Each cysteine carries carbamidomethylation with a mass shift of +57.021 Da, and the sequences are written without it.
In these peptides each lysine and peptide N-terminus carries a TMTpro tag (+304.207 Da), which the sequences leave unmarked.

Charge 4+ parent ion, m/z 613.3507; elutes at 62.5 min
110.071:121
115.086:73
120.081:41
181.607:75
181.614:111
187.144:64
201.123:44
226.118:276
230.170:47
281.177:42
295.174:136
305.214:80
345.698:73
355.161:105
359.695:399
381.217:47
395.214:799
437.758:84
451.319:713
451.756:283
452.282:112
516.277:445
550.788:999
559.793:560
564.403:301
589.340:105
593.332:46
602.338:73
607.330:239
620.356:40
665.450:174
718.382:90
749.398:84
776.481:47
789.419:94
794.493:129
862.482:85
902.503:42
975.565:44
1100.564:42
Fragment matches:
immonium H 110.071
immonium F 120.081
internal-SI 201.123
internal-PQ 226.118
b2^2 295.174
intact tag 305.214
internal-PQE 355.161
b3^2 359.695
b4^2 395.214
y1 451.319
b5^2 451.756
b1 452.282
b6^2 516.277
b7-H2O^2 550.788
b7^2 559.793
y2 564.403
b2 589.340
b8-H2O^2 607.330
y3 665.450
b3 718.382
y4-H2O 776.481
b4 789.419
y4 794.493
b5 902.503
b7-H2O 1100.564
Candidate sequences:
  FHEALESILSPQETLK - 0.99
Modified residues: only the fixed ones | Monoisotopic mass: 2449.3714 Da | Error: +0.9 ppm | Explained intensity: 87% | Cleavages seen: 11 of 15 | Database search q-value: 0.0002 | Protein: Mitochondrial genome maintenance exonuclease 1 (MGME1, Q9BQP7) | Protein's organism: Homo sapiens | Residues whose order the peaks leave open: I8-Q12

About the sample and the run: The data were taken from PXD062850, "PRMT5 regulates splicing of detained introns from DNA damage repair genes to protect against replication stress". The sample was obtained from Homo sapiens. Sample details: material: Merkel cell carcinoma cells. Enzyme: trypsin. Acquired on Orbitrap Eclipse with HCD.